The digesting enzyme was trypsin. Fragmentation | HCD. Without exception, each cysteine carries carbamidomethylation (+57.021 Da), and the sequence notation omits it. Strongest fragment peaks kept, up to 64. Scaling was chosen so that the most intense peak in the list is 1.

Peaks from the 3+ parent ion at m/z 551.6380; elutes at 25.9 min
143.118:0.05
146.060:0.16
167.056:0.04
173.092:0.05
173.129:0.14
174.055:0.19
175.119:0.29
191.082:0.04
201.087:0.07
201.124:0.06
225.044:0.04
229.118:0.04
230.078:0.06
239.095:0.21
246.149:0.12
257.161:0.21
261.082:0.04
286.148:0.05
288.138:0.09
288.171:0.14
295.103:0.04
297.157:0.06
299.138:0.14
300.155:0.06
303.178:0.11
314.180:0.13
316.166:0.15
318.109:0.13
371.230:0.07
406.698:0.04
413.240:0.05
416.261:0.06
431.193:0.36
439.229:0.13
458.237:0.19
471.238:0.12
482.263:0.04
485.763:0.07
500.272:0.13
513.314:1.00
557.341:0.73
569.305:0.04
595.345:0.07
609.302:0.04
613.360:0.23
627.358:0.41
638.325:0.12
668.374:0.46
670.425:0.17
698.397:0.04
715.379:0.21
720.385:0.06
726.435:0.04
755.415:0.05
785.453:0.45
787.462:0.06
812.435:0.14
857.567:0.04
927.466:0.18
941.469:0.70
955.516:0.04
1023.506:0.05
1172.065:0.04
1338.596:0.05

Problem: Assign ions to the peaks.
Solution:
175.12	y1
303.18	y2
416.26	y3
513.31	y4
257.16	y4++
627.36	y5
314.18	y5++
698.40	y6
755.42	y7
812.44	y8
927.47	y9
371.23	b3
500.27	b4
613.36	b5
726.44	b6
955.52	b9
286.15	y2-NH3
482.26	b4-H2O
595.35	b5-H2O
230.08	int. DGG

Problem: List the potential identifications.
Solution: (ac)-TVKELLDGGANPLQR [almost certain]

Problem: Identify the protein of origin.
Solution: Mitochondrial disaggregase (CLPB, Q9H078), residues 281 to 295.

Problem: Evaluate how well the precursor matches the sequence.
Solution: Computed m/z 551.6371, giving +1.7 ppm error.

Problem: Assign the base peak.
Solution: Ion y4 is the peak at m/z 513.314: the last 4 residues (PLQR), charge 1+.